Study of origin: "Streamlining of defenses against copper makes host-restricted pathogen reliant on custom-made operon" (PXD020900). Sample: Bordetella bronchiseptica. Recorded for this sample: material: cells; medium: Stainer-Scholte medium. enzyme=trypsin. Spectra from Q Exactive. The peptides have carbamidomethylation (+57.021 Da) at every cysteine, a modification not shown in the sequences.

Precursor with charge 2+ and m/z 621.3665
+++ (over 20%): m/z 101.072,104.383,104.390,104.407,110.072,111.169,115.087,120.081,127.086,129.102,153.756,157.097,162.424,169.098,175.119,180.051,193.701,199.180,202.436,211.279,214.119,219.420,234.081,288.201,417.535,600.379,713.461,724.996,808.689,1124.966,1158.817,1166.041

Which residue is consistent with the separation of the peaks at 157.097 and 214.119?
They sit 57.022 apart, and that matches glycine (G) (residue mass 57.021).

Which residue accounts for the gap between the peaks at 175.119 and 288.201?
The gap comes to 113.082. The residue that fits is leucine or isoleucine (L/I), residue mass 113.084.

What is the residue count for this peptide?
12 residues.

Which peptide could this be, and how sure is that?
{"VGGDTVLAQIIR": "99%"}

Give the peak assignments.
101.072 = Q immonium; 129.102 = a(2); 157.097 = b(2); 175.119 = y(1); 214.119 = b(3); 288.201 = y(2); 600.379 = y(5); 713.461 = y(6)

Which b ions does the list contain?
b2 and b3.

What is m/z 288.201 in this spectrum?
m/z 288.201 is y(2): the last 2 residues (IR), charge 1+.